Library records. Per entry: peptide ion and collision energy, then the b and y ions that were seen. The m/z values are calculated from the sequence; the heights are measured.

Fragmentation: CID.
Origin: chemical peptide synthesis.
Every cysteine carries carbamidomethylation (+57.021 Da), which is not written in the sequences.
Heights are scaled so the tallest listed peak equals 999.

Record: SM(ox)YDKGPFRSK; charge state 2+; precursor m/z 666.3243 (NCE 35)
235.075	30	b2
398.138	10	b3
410.245	20	y7 2+
513.165	70	b4
549.291	30	y9 2+
593.271	30	b10 2+
634.367	999	y5
641.260	20	b5
691.389	110	y6
698.281	10	b6
819.484	150	y7
934.510	20	y8
1097.574	20	y9
1098.504	10	b9

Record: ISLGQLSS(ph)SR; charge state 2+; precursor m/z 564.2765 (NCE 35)
175.119	50	y1
201.123	110	b2
262.151	180	y2
314.207	30	b3
371.229	90	b4
379.166	50	y6 2+
407.676	40	y7 2+
429.149	230	y3
464.218	999	y8 2+
499.287	220	b5
507.734	270	y9 2+
516.181	779	y4
612.372	340	b6
629.265	400	y5
699.404	80	b7
757.324	40	y6
814.345	559	y7
866.402	20	b8
927.430	270	y8
953.434	10	b9
1014.462	90	y9

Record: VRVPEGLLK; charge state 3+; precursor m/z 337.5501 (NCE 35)
147.113	50	y1
178.126	20	b3 2+
187.144	40	y3 2+
215.655	120	y4 2+
226.653	180	b4 2+
256.177	180	b2
260.197	230	y2
291.174	999	b5 2+
319.685	270	b6 2+
328.703	250	y6 2+
355.245	460	b3
373.281	80	y3
376.227	120	b7 2+
378.237	70	y7 2+
430.302	949	y4
432.769	60	b8 2+
456.287	140	y8 2+
559.345	90	y5
581.341	90	b5
638.362	40	b6
656.398	20	y6

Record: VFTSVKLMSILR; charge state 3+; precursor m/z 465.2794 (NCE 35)
244.663	20	y4 2+
247.144	150	b2
288.203	30	y2
310.183	10	y5 2+
348.192	20	b3
366.725	30	y6 2+
401.287	30	y3
430.773	30	y7 2+
453.760	250	b8 2+
480.307	20	y8 2+
488.319	110	y4
523.823	110	y9 2+
574.347	999	y10 2+
619.360	30	y5
647.881	100	y11 2+
662.387	30	b6
732.444	20	y6

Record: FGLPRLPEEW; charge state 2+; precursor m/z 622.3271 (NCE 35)
205.097	180	y1
318.181	170	b3
334.140	30	y2
391.240	30	b7 2+
415.234	20	b4
455.761	20	b8 2+
463.740	270	y7 2+
520.282	529	y8 2+
548.793	110	y9 2+
560.235	320	y4
571.335	999	b5
673.319	60	y5
684.419	330	b6
781.472	30	b7
829.420	30	y6
910.515	190	b8
926.473	959	y7
1039.557	500	y8
1096.579	120	y9

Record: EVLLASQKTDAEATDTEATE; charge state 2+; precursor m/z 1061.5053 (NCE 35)
342.202	90	b3
455.286	120	b4
526.324	240	b5
543.295	30	b10 2+
550.235	100	y5
578.814	20	b11 2+
613.356	90	b6
643.335	50	b12 2+
665.262	40	y6
678.854	50	b13 2+
691.302	20	y13 2+
729.378	20	b14 2+
741.414	210	b7
755.331	30	y14 2+
766.310	170	y7
786.891	210	b15 2+
798.847	110	y15 2+
834.366	190	y16 2+
837.347	360	y8
869.509	390	b8
890.908	190	y17 2+
937.455	310	b18 2+
947.450	150	y18 2+
966.390	400	y9
970.557	430	b9
996.984	20	y19 2+
1037.427	180	y10
1085.584	380	b10
1152.454	70	y11
1156.621	859	b11
1253.502	170	y12
1285.663	999	b12
1356.701	709	b13
1381.597	210	y13
1457.748	80	b14
1509.655	60	y14
1572.775	290	b15
1596.687	220	y15
1667.724	140	y16
1780.808	20	y17
1873.903	80	b18

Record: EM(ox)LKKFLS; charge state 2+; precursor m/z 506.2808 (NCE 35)
453.760	999	b7 2+
494.297	599	y4
622.392	400	y5
735.476	400	y6

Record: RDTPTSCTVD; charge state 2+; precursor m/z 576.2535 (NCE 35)
233.113	57	y2
373.183	86	b3
460.201	171	b8 2+
494.192	171	y4
509.735	999	b9 2+
658.315	86	b6
779.324	86	y7
818.346	86	b7
919.394	200	b8

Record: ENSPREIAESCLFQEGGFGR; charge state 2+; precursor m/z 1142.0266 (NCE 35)
436.230	30	y4
493.252	260	y5
557.262	10	b10 2+
584.279	30	b5
622.294	40	y6
693.820	10	b12 2+
713.321	50	b6
750.353	60	y7
826.405	60	b7
897.442	200	b8
924.415	20	b16 2+
928.441	30	y16 2+
952.926	20	b17 2+
976.968	310	y17 2+
1010.505	100	y9
1020.484	190	y18 2+
1026.485	270	b9
1054.971	30	b19 2+
1077.505	999	y19 2+
1113.517	20	b10
1170.536	40	y10
1257.568	440	y11
1273.548	30	b11
1386.632	120	b12
1457.648	170	y13
1533.700	70	b13
1570.732	100	y14
1661.759	60	b14
1699.774	70	y15
1790.801	180	b15
1847.823	20	b16
1904.844	10	b17

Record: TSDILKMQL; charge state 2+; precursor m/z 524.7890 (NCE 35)
189.087	190	b2
260.160	150	y2
304.114	330	b3
329.692	20	b6 2+
373.236	40	y6 2+
391.201	200	y3
395.212	40	b7 2+
417.198	450	b4
430.749	40	y7 2+
459.242	350	b8 2+
474.265	50	y8 2+
519.296	310	y4
530.282	140	b5
632.380	999	y5
658.377	80	b6
745.464	210	y6
789.417	290	b7
860.491	589	y7
917.476	310	b8
947.523	30	y8

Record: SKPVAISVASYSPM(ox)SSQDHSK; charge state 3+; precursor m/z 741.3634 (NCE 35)
216.134	20	b2
516.724	30	y9 2+
560.240	20	y10 2+
596.377	10	b6
641.772	20	y11 2+
683.409	20	b7
685.288	20	y12 2+
701.321	20	y6
720.807	20	y13 2+
770.341	10	y14 2+
813.857	30	y15 2+
870.399	40	y16 2+
905.917	50	y17 2+
926.443	10	b18 2+
955.452	10	y18 2+
994.973	80	b19 2+
1003.978	999	y19 2+
1032.442	30	y9
1038.489	20	b20 2+
1119.474	20	y10
1190.642	20	b12

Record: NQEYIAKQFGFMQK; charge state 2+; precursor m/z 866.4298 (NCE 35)
243.109	80	b2
275.171	30	y2
372.151	200	b3
406.212	170	y3
443.218	30	y7 2+
488.248	70	b8 2+
507.265	40	y8 2+
535.215	260	b4
542.784	80	y9 2+
553.280	70	y4
561.783	70	b9 2+
599.326	120	y10 2+
610.302	420	y5
648.299	170	b5
663.828	70	b11 2+
680.858	270	y11 2+
719.336	170	b6
729.348	120	b12 2+
745.379	450	y12 2+
757.370	460	y6
793.377	130	b13 2+
809.408	120	y13 2+
847.431	180	b7
885.429	360	y7
975.489	260	b8
1013.524	529	y8
1084.561	999	y9
1122.558	210	b9
1179.579	80	b10
1197.645	579	y10
1326.648	190	b11
1360.708	509	y11
1457.688	120	b12
1489.751	190	y12
1585.747	50	b13

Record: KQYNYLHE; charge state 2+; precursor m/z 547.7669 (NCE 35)
257.161	50	b2
285.119	549	y2
398.203	120	y3
420.224	50	b3
474.240	999	b7 2+
483.719	340	y7 2+
534.267	30	b4
561.267	90	y4
675.310	130	y5
697.330	90	b5
810.414	809	b6
838.373	579	y6
947.473	60	b7
966.432	589	y7